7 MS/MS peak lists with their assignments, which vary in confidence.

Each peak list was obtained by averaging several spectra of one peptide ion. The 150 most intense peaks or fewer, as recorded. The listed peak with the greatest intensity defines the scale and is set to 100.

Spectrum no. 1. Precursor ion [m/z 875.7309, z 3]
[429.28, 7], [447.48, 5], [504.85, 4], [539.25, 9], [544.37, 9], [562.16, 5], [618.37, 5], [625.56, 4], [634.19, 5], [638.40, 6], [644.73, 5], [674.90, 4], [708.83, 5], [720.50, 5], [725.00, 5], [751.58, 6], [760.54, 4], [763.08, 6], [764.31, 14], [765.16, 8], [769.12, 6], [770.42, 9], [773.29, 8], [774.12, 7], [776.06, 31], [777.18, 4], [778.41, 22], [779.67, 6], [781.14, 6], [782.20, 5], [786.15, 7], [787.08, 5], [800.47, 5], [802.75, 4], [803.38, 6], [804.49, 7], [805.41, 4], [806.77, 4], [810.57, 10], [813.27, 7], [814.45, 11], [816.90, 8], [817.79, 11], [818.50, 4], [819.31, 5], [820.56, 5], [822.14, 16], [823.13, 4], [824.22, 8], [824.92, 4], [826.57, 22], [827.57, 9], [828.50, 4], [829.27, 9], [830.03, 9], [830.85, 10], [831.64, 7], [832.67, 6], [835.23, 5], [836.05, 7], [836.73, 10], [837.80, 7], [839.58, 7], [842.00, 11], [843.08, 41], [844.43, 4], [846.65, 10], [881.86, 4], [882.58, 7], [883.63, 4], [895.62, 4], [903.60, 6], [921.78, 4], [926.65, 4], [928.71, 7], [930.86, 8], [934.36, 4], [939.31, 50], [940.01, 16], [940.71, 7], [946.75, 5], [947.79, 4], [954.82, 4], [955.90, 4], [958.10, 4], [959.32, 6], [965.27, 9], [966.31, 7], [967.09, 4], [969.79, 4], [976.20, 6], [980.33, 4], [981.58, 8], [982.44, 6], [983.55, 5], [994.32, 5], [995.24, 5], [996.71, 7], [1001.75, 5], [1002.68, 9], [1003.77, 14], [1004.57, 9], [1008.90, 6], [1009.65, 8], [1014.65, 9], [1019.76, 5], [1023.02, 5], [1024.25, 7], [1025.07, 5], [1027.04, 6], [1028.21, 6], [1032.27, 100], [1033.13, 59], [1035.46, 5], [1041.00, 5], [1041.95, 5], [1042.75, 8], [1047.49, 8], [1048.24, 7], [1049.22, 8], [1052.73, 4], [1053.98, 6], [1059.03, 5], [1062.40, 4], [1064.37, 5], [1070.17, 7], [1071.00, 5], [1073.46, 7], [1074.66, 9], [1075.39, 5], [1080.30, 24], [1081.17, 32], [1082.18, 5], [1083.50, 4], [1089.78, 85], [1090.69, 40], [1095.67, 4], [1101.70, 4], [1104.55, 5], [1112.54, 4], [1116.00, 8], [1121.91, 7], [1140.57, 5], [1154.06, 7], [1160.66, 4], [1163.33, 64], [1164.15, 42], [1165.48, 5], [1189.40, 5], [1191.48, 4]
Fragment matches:
| m/z | ion |
|---|---|
| 539.25 | y5 |
| 638.40 | y6 |
| 981.58 | y9 |
| 830.85 | y15++ |
| 939.31 | y17++ |
| 1003.77 | y18++ |
| 1032.27 | y19++ |
| 1089.78 | y20++ |
| 1163.33 | y21++ |
| 776.06 | y21+++ |
| 562.16 | b5 |
| 965.27 | b9 |
| 1080.30 | b10 |
| 544.37 | b5-H2O |
| 778.41 | b14-H2O++ |
| 966.31 | b9 iso1 |
| 982.44 | y9 iso1 |
Peptide candidates:
- EGIFDGEC(cam)GDELNHAVMLVGFGMK (99%)

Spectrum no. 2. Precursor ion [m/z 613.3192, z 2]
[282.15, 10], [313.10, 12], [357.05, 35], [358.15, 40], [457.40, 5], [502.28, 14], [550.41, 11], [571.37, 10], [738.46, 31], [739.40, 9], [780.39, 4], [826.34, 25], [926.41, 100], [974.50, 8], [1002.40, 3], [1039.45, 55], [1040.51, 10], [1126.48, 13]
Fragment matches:
| m/z | ion |
|---|---|
| 738.46 | y6 |
| 926.41 | y8 |
| 1039.45 | y9 |
| 1126.48 | y10 |
| 282.15 | b3-H2O |
| 974.50 | b9-H2O |
| 739.40 | y6 iso1 |
| 1040.51 | y9 iso1 |
Peptide candidates:
- VSITSDLFESK (90%)

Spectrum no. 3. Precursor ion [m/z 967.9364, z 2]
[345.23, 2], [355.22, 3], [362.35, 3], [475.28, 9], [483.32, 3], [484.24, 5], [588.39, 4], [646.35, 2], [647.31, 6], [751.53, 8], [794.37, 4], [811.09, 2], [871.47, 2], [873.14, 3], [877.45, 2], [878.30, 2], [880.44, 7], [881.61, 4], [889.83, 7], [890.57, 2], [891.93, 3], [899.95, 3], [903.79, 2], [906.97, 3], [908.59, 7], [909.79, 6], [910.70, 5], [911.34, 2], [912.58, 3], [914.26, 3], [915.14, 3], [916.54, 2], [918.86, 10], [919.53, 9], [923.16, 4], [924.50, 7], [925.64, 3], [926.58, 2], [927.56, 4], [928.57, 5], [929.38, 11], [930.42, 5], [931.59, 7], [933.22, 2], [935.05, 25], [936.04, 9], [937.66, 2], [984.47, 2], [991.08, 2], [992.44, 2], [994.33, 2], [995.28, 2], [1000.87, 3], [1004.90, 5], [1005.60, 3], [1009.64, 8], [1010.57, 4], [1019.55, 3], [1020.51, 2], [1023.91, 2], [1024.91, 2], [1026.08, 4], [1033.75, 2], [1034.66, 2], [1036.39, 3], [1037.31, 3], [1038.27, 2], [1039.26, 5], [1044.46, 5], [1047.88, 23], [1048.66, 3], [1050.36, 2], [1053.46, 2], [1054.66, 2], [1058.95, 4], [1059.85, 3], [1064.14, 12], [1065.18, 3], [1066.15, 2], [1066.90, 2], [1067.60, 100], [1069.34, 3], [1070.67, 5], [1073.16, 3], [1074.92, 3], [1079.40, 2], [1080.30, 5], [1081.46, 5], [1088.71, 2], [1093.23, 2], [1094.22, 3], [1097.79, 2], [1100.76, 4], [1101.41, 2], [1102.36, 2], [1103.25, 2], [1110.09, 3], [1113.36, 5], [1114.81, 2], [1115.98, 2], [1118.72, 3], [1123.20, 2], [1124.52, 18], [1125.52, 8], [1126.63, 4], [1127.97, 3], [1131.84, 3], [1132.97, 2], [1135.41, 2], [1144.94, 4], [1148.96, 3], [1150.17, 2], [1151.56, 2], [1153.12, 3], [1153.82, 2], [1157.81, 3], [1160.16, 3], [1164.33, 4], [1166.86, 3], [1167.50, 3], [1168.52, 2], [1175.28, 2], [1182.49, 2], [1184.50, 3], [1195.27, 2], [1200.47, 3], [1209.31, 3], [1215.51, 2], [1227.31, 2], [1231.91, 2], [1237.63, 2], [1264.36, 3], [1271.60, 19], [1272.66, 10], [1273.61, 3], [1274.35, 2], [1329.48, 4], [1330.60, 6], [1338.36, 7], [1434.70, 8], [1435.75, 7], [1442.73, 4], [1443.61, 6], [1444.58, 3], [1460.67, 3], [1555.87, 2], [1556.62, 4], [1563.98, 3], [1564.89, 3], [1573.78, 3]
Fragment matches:
| m/z | ion |
|---|---|
| 475.28 | y4 |
| 588.39 | y5 |
| 880.44 | y7 |
| 1124.52 | y9 |
| 1271.60 | y10 |
| 1434.70 | y11 |
| 1184.50 | b9 |
| 1460.67 | b11 |
| 992.44 | y8-NH3 |
| 484.24 | b4-NH3 |
| 647.31 | b5-NH3 |
| 794.37 | b6-NH3 |
| 1329.48 | b10-H2O |
| 1556.62 | b12-NH3 |
| 881.61 | y7 iso1 |
| 1125.52 | y9 iso1 |
| 1272.66 | y10 iso1 |
| 1435.75 | y11 iso1 |
Peptide candidates:
- QNEEYFDEEYIIQSK (99%)

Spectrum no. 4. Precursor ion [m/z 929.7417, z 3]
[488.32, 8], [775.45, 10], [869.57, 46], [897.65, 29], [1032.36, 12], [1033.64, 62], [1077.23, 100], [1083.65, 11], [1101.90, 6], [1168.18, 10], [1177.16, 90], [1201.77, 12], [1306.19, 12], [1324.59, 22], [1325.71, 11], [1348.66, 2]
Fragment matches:
| m/z | ion |
|---|---|
| 1324.59 | y12 |
| 869.57 | y16++ |
| 1033.64 | y20++ |
| 1077.23 | y21++ |
| 1177.16 | y23++ |
| 1348.66 | b14 |
| 1168.18 | y23-H2O++ |
| 1201.77 | y24-H3PO4++ |
| 1306.19 | y25-H2O++ |
| 488.32 | b5-H2O |
| 775.45 | b8-H2O |
| 1032.36 | b11-H2O |
| 1325.71 | y12 iso1 |
Peptide candidates:
- GTEFAESADAALQGDPALQDAGDS(ph)SRK (45%)
- GTEFAESADAALQGDPALQDAGDSS(ph)RK (45%)

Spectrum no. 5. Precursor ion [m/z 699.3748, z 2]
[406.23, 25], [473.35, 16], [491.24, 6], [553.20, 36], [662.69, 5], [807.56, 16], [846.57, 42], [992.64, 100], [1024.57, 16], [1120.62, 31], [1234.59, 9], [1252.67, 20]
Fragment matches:
| m/z | ion |
|---|---|
| 473.35 | y4 |
| 992.64 | y9 |
| 1120.62 | y10 |
| 406.23 | b3 |
| 553.20 | b4 |
| 1234.59 | y11 or b11-NH3 |
Peptide candidates:
- YNQFSLATQVVK (90%)

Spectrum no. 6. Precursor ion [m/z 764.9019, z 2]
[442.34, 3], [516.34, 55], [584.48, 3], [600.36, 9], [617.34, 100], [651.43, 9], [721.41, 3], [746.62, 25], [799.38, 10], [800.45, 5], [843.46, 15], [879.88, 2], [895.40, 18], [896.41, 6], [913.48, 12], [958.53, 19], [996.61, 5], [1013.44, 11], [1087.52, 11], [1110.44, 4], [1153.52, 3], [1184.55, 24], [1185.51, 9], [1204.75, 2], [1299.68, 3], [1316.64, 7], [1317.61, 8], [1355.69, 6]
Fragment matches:
| m/z | ion |
|---|---|
| 516.34 | y4 |
| 617.34 | y5 |
| 843.46 | y7 |
| 958.53 | y8 |
| 1087.52 | y9 |
| 1316.64 | y11 |
| 442.34 | b4 |
| 799.38 | b7 |
| 1013.44 | b9 |
| 600.36 | y5-NH3 |
| 1184.55 | y10-H2O |
| 1299.68 | y11-NH3 |
| 895.40 | b8-NH3 |
| 996.61 | b9-NH3 |
| 1110.44 | b10-NH3 |
| 800.45 | b7 iso1 |
| 896.41 | b8-NH3 iso1 |
| 1185.51 | y10-H2O iso1 |
Peptide candidates:
- IVNDEDLLTNNLR (99%)

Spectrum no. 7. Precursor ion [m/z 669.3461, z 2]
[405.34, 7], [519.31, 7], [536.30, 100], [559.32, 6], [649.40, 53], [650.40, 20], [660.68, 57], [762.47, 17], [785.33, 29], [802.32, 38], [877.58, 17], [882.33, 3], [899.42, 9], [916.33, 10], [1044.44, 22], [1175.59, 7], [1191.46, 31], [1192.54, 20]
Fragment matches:
| m/z | ion |
|---|---|
| 536.30 | y4 |
| 649.40 | y5 |
| 762.47 | y6 |
| 802.32 | b7 |
| 916.33 | b8 |
| 1044.44 | b9 |
| 1191.46 | b10 |
| 405.34 | y3-NH3 |
| 519.31 | y4-NH3 |
| 559.32 | b5-NH3 |
| 785.33 | b7-NH3 |
| 899.42 | b8-NH3 |
| 660.68 | prec-H2O++ |
| 650.40 | y5 iso1 |
| 1192.54 | b10 iso1 |
Peptide candidates:
- DFAQNLLNQFK (99%)

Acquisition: The sample is from Plasmodium falciparum. Precursor fragmentation: CID. Fragment masses are of low resolution, good to about 0.5 m/z.